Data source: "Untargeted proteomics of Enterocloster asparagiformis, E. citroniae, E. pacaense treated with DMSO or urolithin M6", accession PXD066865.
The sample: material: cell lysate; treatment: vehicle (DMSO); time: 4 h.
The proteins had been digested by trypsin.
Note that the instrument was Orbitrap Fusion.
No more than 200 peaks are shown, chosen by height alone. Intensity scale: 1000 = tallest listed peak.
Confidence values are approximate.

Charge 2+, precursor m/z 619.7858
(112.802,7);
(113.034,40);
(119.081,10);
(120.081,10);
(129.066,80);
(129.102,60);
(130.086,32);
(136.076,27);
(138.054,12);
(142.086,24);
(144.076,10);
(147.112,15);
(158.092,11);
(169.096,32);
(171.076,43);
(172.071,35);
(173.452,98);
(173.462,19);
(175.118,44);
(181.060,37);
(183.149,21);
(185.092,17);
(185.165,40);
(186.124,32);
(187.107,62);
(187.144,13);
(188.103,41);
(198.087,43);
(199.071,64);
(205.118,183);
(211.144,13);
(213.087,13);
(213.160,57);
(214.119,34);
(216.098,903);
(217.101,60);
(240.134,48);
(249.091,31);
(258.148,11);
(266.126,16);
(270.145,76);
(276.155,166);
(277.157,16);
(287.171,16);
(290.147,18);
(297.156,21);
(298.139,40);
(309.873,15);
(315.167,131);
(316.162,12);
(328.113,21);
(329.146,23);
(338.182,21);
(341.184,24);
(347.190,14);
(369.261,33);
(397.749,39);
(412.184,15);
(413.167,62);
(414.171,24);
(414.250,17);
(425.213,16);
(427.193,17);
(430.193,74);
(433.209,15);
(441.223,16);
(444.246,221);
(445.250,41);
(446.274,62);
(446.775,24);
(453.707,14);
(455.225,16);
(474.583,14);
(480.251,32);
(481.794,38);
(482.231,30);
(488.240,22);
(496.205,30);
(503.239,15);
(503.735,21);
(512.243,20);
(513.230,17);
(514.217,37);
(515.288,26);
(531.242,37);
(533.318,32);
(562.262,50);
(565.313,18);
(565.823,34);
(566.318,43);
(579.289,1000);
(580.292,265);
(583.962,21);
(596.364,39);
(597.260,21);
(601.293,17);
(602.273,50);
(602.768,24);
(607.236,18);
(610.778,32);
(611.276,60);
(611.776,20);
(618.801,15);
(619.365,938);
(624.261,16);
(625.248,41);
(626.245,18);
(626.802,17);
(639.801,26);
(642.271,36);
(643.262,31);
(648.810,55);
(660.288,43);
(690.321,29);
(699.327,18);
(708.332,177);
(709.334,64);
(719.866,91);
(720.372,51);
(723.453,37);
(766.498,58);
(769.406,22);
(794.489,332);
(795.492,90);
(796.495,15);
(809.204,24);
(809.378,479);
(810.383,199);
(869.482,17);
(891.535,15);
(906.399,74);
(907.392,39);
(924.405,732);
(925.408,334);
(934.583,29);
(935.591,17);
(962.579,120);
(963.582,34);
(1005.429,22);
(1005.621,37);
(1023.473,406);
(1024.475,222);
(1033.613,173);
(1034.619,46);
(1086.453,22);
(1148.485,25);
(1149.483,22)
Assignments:
y1: 175.12
y2: 338.18
y3: 425.21
y4: 482.23
y5: 579.29
y5 2+: 290.15
y6: 708.33
y7: 809.38
y8: 924.41
y9: 1023.47
y9 2+: 512.24
b2: 216.10
b3: 315.17
b4: 430.19
b5: 531.24
b6: 660.29
y1-NH3: 158.09
y5-NH3: 562.26
y6-H2O: 690.32
y8-H2O: 906.40
y9-H2O 2+: 503.24
b2-H2O: 198.09
b2-NH3: 199.07
b3-H2O: 297.16
b3-NH3: 298.14
b4-H2O: 412.18
b4-NH3: 413.17
b5-H2O: 513.23
b5-NH3: 514.22
b6-H2O: 642.27
b6-NH3: 643.26
a2: 188.10
a3: 287.17
p-H2O 2+: 610.78
p-NH3 2+: 611.28
int NV-CO: 186.12
int NV: 214.12
int NVD: 329.15
immonium Y: 136.08
b2 M+1: 217.10
b4-NH3 M+1: 414.17
y5 M+1: 580.29
p-NH3 2+ M+1: 611.78
y6 M+1: 709.33
y7 M+1: 810.38
y8 M+1: 925.41
y9 M+1: 1024.48
Best candidate: TNVDTEPGSYR
Match confidence: confident, 99%
Calculated mass: 1237.5575 Da
Error: -0.4 ppm
Explained intensity: 55%
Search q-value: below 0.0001
Precursor neutral mass: 1237.557 Da